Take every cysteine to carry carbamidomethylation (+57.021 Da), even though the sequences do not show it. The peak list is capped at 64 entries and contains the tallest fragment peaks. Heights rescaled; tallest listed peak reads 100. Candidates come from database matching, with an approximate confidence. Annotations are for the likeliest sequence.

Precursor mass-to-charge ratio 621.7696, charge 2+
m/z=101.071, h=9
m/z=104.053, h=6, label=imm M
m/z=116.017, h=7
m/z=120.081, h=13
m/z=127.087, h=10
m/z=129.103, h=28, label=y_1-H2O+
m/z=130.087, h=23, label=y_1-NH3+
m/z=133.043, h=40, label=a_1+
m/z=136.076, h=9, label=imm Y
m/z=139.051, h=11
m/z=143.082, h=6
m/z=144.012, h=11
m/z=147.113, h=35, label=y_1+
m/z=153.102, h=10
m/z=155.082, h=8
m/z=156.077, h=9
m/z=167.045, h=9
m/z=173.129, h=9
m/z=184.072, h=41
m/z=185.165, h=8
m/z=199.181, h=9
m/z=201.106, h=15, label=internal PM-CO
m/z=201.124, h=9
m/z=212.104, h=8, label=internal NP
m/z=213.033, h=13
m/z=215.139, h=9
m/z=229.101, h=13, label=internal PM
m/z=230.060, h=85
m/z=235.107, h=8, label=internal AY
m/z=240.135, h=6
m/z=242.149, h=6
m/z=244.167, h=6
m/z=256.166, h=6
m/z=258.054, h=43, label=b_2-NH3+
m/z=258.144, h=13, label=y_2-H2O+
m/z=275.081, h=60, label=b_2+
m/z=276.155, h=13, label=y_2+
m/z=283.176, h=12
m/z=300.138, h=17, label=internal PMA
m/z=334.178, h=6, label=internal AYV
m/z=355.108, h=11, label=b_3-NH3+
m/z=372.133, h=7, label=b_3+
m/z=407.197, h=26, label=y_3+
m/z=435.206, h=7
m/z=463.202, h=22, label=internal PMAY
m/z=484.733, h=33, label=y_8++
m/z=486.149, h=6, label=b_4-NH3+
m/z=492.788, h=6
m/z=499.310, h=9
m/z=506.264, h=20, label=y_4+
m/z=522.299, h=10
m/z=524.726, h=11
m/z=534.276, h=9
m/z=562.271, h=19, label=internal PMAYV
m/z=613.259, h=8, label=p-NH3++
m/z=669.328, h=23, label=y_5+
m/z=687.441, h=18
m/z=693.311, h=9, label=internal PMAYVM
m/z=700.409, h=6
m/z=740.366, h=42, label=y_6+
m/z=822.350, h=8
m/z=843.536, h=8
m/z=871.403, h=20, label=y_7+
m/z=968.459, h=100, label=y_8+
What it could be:
- CNPMAYVMEK (high)
Chemical formula: C52H83N13O16S3; Share of listed intensity explained: 62%; Backbone bonds with an ion: 8 of 9; Source protein: Fructose-1,6-bisphosphatase 1 (FBP1, P09467); Position in protein: 282-291; Species: Homo sapiens; Measured neutral mass: 1241.525 Da

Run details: The sample derives from Homo sapiens. Sample conditions: method: Q Exactive, LC-MS/MS. Fragmentation type: HCD.